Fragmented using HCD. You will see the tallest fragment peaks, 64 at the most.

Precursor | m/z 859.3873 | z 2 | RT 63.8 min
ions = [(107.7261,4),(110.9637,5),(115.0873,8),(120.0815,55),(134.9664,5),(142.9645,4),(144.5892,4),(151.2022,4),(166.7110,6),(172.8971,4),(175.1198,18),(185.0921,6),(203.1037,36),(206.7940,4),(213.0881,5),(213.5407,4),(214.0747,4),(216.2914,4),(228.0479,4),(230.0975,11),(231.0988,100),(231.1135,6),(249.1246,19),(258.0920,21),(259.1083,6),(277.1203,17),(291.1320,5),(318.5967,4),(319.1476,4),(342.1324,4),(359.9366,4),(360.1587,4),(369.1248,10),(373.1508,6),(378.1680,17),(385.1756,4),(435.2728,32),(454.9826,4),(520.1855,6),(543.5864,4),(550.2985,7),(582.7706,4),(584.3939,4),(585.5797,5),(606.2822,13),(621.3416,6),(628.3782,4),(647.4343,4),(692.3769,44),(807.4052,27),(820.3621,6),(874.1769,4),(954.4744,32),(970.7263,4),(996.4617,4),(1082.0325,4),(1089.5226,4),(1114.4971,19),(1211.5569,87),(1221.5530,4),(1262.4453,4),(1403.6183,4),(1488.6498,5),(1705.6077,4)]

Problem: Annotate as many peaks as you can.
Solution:
mz,ion
175.1198,y(1)
435.2728,y(3)
550.2985,y(4)
621.3416,y(5)
692.3769,y(6)
807.4052,y(7)
954.4744,y(8)
1114.4971,y(9)
1211.5569,y(10)
606.2822,y(10)++
231.0988,b(2)
378.1680,b(3)
213.0881,b(2)-H2O
360.1587,b(3)-H2O
203.1037,a(2)
230.0975,int. PC(cam)-CO
249.1246,int. EF-CO
258.0920,int. PC(cam)
259.1083,int. EF-H2O
277.1203,int. EF
520.1855,int. PC(cam)FD
120.0815,immonium F

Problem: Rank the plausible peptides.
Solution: TEFEPC(cam)FDAADFIR, probability 99%

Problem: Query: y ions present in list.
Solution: y1, y3, y4, y5, y6, y7, y8, y9 and y10.

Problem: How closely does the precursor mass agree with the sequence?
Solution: theoretical_mz=859.3800; error=+8.5 ppm.

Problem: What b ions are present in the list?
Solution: b2 and b3.